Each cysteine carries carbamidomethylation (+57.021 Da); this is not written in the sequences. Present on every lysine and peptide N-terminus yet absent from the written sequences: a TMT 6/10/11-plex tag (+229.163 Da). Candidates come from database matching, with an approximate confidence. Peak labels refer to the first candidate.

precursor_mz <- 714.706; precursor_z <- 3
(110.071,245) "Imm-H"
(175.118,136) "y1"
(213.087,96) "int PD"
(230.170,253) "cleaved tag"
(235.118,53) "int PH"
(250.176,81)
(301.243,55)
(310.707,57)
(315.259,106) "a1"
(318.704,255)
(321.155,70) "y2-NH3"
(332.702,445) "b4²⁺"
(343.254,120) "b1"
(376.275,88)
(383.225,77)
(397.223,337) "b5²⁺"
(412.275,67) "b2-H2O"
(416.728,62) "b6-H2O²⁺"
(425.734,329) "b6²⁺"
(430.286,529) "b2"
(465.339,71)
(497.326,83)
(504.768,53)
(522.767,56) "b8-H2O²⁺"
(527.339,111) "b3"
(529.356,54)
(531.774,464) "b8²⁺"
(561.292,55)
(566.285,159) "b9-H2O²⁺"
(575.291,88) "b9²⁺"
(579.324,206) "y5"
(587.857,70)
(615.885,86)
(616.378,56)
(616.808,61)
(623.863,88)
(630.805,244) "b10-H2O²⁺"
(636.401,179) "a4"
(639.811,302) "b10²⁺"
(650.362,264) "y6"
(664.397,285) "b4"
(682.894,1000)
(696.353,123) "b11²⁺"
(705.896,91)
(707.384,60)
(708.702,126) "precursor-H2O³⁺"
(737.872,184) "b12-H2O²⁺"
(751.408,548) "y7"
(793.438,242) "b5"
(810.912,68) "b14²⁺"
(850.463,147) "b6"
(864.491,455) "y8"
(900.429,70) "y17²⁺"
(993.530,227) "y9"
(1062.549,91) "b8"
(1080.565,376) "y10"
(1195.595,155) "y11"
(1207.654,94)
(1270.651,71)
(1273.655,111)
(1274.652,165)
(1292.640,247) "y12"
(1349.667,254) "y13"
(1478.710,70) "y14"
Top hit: LSPHEGPDSELTAGALYR
Confidence in the match: secure
Lower-ranked matches: none close
Modified residues: only the fixed ones | Formula: C91[13C]4H149N24[15N]O31 | Calculated monoisotopic mass: 2141.0956 Da | Bond coverage: 15 of 17 | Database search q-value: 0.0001 | Residues whose order the peaks leave open: A15-Y17

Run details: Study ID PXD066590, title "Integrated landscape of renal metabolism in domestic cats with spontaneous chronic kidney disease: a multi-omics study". The biological source of the sample is Felis catus. Experimental condition: material: kidney medulla. The enzyme used for digestion was trypsin. Data acquired on Orbitrap Fusion Lumos.